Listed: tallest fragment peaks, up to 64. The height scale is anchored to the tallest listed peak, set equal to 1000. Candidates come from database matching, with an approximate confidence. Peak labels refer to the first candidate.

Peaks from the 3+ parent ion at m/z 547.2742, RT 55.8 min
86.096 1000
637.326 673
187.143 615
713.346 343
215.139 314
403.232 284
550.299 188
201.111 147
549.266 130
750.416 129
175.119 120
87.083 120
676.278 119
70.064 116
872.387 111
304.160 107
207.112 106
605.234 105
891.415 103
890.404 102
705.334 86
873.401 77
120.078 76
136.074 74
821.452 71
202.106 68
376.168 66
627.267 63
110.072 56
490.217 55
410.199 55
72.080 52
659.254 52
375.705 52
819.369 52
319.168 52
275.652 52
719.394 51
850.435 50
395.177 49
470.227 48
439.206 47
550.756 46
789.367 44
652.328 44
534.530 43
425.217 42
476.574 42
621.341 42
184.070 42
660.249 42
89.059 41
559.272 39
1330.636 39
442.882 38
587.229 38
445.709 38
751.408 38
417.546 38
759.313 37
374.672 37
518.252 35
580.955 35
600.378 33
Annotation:
  70.064 imm(P)
  72.080 imm(V)
  86.096 imm(L/I)
  175.119 y1
  187.143 a2
  215.139 b2
  275.652 y4^2
  304.160 y2
  319.168 y5^2
  375.705 y6^2
  376.168 internal-PMF
  403.232 y3
  425.217 b4-H2O
  550.299 y4
  605.234 internal-PMFND
  637.326 y5
  676.278 internal-PMFNDA
  713.346 y12^2
  750.416 y6
  819.369 b7
  821.452 y7
  872.387 b8-H2O
  890.404 b8
  891.415 b8 13C
Proposed peptides:
1) TLPMFNDALSFVER (0.99)
PTMs: none | Molecular formula: C74H114N18O22S | Matched intensity: 68% | Protein's organism: Pseudomonas putida | Precursor neutral mass: 1638.801 Da | Order not fixed by the main ion series: T1-L2, P3-D7

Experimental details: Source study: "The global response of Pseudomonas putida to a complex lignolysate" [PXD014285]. Sample source (organism): Pseudomonas putida KT2440. The peptides result from digestion with trypsin. Instrument of acquisition: 6550 iFunnel Q-TOF LC/MS.